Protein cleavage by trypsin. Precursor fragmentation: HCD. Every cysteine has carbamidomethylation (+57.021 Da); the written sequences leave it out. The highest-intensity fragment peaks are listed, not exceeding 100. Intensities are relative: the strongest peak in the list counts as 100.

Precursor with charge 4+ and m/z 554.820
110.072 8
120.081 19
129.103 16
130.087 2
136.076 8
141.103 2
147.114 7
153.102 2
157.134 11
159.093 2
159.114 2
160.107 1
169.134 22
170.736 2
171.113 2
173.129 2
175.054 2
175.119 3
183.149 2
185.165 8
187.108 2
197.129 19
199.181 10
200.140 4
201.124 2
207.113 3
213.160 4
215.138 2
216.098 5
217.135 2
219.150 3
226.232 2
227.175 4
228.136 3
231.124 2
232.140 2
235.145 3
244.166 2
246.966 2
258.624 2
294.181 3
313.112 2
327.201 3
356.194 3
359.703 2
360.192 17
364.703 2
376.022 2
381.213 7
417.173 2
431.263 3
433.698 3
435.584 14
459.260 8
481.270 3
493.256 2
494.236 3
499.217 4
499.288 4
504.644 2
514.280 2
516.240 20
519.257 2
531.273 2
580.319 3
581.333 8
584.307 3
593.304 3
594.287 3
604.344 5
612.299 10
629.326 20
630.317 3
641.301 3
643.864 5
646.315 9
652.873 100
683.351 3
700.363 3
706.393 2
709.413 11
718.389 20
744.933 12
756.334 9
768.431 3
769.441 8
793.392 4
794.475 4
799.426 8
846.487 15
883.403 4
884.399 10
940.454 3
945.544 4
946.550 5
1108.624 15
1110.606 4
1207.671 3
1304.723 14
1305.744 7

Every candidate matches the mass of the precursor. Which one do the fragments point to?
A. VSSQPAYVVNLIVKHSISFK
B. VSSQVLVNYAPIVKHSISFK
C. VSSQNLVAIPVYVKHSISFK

C, sequence VSSQNLVAIPVYVKHSISFK. Matching the b and y ions to the spectrum gives 10 for A, 10 for B and 22 for C.

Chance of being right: 99%
Marked peaks: 110.07 [immonium H] | 120.08 [immonium F] | 129.10 [y1-H2O+] | 130.09 [y1-NH3+] | 136.08 [immonium Y] | 147.11 [y1+] | 159.11 [a2+] | 169.13 [int. PV-CO] | 171.11 [int. VA] | 173.13 [int. SI-CO] | 185.17 [int. LV-CO] | 187.11 [b2+] | 197.13 [int. PV] | 200.14 [int. NL-CO] | 201.12 [int. SI] | 213.16 [int. LV] | 216.10 [int. SQ] | 228.14 [int. NL] | 294.18 [y2+] | 327.20 [int. NLV] | 356.19 [int. QNL] | 359.70 [y6++] | 360.19 [int. PVY] | 381.21 [y3+] | 417.17 [int. SSQN] | 435.58 [y11+++] | 459.26 [int. PVYV] | 499.22 [b5-NH3+] | 516.24 [b5+] | 581.33 [y5+] | 604.34 [y10++] | 612.30 [b6-NH3+] | 629.33 [b6+] | 643.86 [y11-H2O++] | 652.87 [y11++] | 706.39 [y19+++] | 709.41 [y12++] | 718.39 [y6+] | 744.93 [y13++] | 794.48 [y14++] | 799.43 [b8+] | 846.49 [y7+] | 945.54 [y8+] | 1108.62 [b11+] | 1207.67 [y10+] | 1304.72 [y11+]